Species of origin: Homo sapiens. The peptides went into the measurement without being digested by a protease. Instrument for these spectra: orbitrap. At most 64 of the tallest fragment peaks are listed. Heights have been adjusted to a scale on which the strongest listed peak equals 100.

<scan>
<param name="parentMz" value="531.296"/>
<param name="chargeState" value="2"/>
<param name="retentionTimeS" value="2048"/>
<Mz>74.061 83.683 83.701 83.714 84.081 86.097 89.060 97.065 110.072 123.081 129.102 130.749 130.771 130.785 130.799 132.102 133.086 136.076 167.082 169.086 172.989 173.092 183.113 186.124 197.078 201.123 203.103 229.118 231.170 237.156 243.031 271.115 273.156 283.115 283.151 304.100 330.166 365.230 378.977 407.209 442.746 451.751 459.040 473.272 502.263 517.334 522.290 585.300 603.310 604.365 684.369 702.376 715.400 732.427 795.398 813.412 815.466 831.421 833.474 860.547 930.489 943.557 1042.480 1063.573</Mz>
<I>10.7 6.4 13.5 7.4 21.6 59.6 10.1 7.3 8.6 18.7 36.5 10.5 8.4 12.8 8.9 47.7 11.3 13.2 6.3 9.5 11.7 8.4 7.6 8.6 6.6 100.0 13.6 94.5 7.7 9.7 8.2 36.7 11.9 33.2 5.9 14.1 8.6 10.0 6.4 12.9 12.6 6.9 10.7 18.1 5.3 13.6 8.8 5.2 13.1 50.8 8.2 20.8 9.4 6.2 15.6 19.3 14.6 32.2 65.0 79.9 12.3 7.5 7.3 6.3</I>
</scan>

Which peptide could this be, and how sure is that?
VETQSGKTVI
Certainty: 99%

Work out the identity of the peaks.
a2 = 201.123; b2 = 229.118; y8 = 833.474; Imm-L/I = 86.097; y6 = 604.365; y1 = 132.102; b8 = 831.421; Imm-K-NH3 = 84.081; b8-H2O = 813.412; y8-H2O = 815.466; y5 = 517.334; b8-H2O^2 = 407.209; b9 = 930.489; internal SGK = 273.156; Imm-T = 74.061; y7-NH3 = 715.400; precursor-H2O^2 = 522.290; internal GK = 186.124; b3 = 330.166; y2 = 231.170; y7 = 732.427

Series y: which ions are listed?
y1, y2, y5, y6, y7 and y8.

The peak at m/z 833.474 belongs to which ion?
That peak, m/z 833.474, is y8: the last 8 residues (TQSGKTVI), charge 1+.

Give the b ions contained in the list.
b2, b3, b8 and b9.